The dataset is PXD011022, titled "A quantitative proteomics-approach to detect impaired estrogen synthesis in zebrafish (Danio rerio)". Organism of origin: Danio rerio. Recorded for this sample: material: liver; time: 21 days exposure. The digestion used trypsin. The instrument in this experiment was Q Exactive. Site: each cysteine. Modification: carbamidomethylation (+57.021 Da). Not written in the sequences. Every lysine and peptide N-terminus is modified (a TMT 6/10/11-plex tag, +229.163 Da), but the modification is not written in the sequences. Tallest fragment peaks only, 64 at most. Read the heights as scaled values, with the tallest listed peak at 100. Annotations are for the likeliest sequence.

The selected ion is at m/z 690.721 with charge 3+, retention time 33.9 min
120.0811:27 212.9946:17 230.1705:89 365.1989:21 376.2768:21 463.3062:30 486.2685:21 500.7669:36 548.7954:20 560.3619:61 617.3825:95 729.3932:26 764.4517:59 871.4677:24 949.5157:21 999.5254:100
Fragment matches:
999.5254,b7
617.3825,y4
230.1705,intact tag
560.3619,y3
764.4517,y5
463.3062,y2
120.0811,F immonium
729.3932,b4
871.4677,b6
365.1989,b4 2+
486.2685,y12 3+
376.2768,y1
548.7954,b8 2+
Candidate sequences:
1) MRPDAAQPPIFGPSK [very strong, 99%]
Formula: C88[13C]8H154N22[15N]2O24S
Calculated mass: 2069.1498 Da
Share of listed intensity explained: 89%
Cleavages seen: 10 of 14
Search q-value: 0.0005
Organism: Danio rerio
Cleavage: one end was not made by the enzyme